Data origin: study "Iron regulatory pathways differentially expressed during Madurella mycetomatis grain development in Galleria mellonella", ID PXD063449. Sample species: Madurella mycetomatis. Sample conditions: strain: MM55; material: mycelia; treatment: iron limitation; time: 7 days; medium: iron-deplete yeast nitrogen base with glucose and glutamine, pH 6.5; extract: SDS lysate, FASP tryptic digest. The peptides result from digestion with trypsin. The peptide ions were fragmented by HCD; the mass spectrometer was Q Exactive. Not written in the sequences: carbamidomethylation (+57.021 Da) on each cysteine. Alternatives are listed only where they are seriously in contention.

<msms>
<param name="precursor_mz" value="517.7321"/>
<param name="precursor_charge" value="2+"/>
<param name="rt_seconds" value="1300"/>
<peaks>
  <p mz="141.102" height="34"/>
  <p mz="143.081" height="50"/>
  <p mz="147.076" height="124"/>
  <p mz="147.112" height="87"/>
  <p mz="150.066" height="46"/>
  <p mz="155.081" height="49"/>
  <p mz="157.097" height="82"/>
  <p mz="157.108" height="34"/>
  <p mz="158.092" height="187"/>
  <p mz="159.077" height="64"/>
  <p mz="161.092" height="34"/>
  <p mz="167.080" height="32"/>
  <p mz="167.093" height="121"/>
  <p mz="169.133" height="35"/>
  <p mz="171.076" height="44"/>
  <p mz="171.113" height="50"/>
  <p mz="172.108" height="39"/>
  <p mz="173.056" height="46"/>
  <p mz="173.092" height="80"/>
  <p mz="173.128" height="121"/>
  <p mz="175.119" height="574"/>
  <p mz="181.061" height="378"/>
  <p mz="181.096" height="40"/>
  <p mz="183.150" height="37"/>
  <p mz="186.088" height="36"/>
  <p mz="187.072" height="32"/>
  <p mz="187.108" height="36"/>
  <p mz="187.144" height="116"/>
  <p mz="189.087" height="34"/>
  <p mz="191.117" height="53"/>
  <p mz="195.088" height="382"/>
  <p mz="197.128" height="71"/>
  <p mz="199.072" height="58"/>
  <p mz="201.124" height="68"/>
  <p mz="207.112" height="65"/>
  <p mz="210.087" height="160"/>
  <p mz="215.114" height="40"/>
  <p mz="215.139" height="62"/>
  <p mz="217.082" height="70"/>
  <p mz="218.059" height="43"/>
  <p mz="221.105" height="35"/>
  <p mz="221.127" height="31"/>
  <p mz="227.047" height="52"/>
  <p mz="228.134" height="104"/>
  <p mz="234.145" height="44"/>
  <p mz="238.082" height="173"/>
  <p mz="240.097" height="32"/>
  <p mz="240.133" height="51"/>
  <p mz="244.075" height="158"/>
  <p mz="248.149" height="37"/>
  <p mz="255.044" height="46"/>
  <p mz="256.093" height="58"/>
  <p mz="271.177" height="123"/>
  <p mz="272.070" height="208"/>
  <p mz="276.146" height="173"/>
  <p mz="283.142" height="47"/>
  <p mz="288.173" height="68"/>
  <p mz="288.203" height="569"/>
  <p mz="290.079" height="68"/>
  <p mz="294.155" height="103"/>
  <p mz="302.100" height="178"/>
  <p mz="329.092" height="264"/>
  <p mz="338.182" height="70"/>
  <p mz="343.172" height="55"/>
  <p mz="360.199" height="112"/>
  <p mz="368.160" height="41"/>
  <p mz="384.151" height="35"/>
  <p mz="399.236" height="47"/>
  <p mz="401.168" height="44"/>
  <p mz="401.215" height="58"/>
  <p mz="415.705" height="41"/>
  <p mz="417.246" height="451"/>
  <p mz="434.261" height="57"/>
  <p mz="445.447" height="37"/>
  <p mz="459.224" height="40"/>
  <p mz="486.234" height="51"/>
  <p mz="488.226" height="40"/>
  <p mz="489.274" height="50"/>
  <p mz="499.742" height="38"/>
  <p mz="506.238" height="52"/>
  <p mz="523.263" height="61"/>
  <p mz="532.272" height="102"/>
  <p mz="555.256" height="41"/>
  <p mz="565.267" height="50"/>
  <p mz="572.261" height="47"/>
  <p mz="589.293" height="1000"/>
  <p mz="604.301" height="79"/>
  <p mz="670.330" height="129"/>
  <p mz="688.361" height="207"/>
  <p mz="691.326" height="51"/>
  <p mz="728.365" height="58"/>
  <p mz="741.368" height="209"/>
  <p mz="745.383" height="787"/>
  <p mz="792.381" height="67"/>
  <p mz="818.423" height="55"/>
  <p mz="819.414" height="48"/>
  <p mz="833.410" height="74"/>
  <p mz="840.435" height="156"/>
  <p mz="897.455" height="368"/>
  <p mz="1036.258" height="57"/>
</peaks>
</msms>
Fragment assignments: internal-GV = 157.097, y1-H2O = 157.108, y1-NH3 = 158.092, internal-GD = 173.056, y1 = 175.119, internal-CG = 218.059, y2-NH3 = 271.177, b2-H2O = 272.070, y2 = 288.203, b2 = 290.079, internal-GDE = 302.100, b3-H2O = 329.092, y3-H2O = 399.236, internal-VGDE = 401.168, y3 = 417.246, y4 = 532.272, y5-NH3 = 572.261, y5 = 589.293, y6 = 688.361, y7 = 745.383
Best match: ECGVGDEIR, high, 99%
Modified residues: only the fixed ones
Formula: C40H67N13O17S
Monoisotopic mass: 1033.4499 Da
Precursor error: -0.2 ppm
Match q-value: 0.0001
Neutral mass: 1033.450 Da
Order taken from the database: E1-C2